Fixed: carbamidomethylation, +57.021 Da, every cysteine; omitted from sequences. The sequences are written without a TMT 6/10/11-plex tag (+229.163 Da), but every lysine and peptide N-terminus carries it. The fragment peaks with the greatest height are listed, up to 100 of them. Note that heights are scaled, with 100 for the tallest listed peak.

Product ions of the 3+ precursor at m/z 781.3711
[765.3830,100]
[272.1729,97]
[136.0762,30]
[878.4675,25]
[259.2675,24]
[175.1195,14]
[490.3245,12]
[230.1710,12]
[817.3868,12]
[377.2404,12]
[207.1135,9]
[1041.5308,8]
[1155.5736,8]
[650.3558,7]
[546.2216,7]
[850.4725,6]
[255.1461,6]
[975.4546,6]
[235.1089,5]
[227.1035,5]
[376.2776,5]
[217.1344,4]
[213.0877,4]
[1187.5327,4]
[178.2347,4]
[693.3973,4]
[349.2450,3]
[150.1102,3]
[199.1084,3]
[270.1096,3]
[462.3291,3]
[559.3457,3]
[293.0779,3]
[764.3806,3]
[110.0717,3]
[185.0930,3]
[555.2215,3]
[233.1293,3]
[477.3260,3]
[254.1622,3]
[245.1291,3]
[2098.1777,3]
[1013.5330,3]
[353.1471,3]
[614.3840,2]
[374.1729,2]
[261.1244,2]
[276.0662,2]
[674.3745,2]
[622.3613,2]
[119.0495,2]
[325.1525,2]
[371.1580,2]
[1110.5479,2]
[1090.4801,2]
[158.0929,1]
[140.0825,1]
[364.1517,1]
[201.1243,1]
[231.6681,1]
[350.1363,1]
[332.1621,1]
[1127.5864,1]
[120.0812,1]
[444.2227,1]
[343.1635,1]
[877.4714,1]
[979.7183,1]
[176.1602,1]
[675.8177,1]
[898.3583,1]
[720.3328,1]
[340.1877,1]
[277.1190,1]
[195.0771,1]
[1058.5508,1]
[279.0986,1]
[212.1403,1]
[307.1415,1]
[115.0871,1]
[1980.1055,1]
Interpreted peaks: {"y(1) +R": 175.1195, "y(2) +P": 272.1729, "y(4) +GD": 444.2227, "y(6) +FE": 720.3328, "y(7) +P": 817.3868, "y(9) +GT": 975.4546, "y(10) +D": 1090.4801, "y(11) +P": 1187.5327, "b(1) +F": 377.2404, "b(2) +I": 490.3245, "b(3) +C": 650.3558, "b(4) +D": 765.3830, "b(5) +I": 878.4675, "b(6) +Y": 1041.5308, "b(7) +N": 1155.5736, "y(1)-NH3": 158.0929, "y(2)-H2O": 254.1622, "y(2)-NH3": 255.1461, "a(1)": 349.2450, "a(2)": 462.3291, "a(3)": 622.3613, "a(5)": 850.4725, "a(6)": 1013.5330, "a(7)": 1127.5864, "int(PD-CO)": 185.0930, "int(TP)": 199.1084, "int(PD)": 213.0877, "int(PF-CO)": 217.1344, "int(PF)": 245.1291, "int(PDG)": 270.1096, "int(CD)": 276.0662, "int(FE)": 277.1190, "int(PDGT)": 371.1580, "int(PFE)": 374.1729, "int(PFEGD)": 546.2216, "Imm-F": 120.0812, "Imm-Y": 136.0762, "intact tag": 230.1710}
Top candidate: FICDIYNPDGTPFEGDPR
Est. probability: 0.99
Modified residues: only the fixed ones
Theoretical neutral mass: 2341.0888 Da
Bond coverage: 14 of 17
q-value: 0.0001
Source protein: Glutamine synthetase (glnA, P12425)
Taxon: Bacillus subtilis
Residues whose order the peaks leave open: G10-T11, F13-E14, G15-D16

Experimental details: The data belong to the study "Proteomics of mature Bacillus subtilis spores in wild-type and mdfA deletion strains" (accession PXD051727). Organism(s): Bacillus subtilis PY79. Sample details: strain: PY79; material: mature spores; extract: high pH reversed-phase peptide fraction; fraction: 3. Proteins were digested with trypsin. These spectra were measured on Orbitrap Fusion.